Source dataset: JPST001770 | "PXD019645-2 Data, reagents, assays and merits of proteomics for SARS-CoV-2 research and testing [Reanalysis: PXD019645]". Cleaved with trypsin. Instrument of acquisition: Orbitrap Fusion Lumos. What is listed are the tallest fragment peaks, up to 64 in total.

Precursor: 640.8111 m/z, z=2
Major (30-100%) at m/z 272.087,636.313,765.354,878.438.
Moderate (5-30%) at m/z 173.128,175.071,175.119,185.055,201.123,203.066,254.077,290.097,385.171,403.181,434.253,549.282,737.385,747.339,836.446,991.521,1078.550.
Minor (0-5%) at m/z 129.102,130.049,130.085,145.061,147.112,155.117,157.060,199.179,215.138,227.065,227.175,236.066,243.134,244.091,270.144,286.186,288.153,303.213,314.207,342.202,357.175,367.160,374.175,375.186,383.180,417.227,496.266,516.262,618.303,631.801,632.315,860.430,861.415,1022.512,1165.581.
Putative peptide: DSSLLESDMKR - confident, 99%
Mods: none
Molecular formula: C51H89N15O21S
Precursor error: -0.1 ppm
Share of listed intensity explained: 89%
Cleavages seen: 10 of 10
Observed mass: 1279.608 Da
Peak identities: y1 (175.12); y2 (303.21); y3 (434.25); y4 (549.28); y5 (636.31); y6 (765.35); y6 2+ (383.18); y7 (878.44); y8 (991.52); y8 2+ (496.27); y9 (1078.55); y10 (1165.58); b2 (203.07); b3 (290.10); b4 (403.18); b5 (516.26); y2-NH3 (286.19); y3-NH3 (417.23); y5-H2O (618.30); y6-H2O (747.34); y6-H2O 2+ (374.18); y7-H2O (860.43); y7-NH3 (861.42); b2-H2O (185.06); b3-H2O (272.09); b4-H2O (385.17); a2 (175.07); a4 (375.19); precursor-H2O 2+ (631.80); int SL-CO (173.13); int LL-CO (199.18); int SL (201.12); int LE-CO (215.14); int LL (227.18); int LE (243.13); int SSL-H2O (270.14); int SSL (288.15); int SLL (314.21)